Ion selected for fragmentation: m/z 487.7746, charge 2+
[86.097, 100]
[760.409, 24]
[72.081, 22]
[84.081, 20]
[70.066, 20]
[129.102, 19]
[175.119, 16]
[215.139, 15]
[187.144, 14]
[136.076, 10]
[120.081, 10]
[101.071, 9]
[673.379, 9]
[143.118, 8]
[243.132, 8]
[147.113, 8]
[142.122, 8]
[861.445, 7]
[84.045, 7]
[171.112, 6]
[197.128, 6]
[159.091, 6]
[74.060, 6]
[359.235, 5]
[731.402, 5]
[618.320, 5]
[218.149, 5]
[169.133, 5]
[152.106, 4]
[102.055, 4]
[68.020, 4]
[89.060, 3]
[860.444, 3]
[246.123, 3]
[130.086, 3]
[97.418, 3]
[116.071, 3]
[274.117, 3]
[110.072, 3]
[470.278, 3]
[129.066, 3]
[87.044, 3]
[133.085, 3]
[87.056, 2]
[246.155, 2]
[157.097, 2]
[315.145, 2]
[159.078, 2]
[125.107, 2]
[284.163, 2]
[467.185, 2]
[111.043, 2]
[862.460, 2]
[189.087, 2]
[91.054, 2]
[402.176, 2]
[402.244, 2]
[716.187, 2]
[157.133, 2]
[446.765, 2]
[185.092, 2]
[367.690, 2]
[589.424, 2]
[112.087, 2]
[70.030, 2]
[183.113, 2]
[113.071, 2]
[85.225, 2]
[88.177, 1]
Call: LTSWQIAR, 98%
Modified residues: none | Formula: C44H71N13O12 | Calculated monoisotopic mass: 973.5345 Da | Error: +0.1 ppm | Intensity explained: 51% | Bond coverage: 6 of 7 | Precursor neutral mass: 973.535 Da | Order taken from the database: W4-Q5
Identified fragments: 175.12: y1 | 246.16: y2 | 359.24: y3 | 673.38: y5 | 760.41: y6 | 861.45: y7 | 215.14: b2 | 470.28: y4-NH3 | 197.13: b2-H2O | 284.16: b3-H2O | 187.14: a2 | 189.09: int. TS | 246.12: int. SW-CO | 274.12: int. SW | 315.15: int. WQ | 402.18: int. SWQ | 74.06: Imm-T | 84.05: Imm-Q-NH3 | 86.10: Imm-L/I | 101.07: Imm-Q | 112.09: Imm-R-NH3 | 159.09: Imm-W

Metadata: Enzymatic digestion was performed using trypsin. Note that the data were acquired on Q Exactive with HCD fragmentation.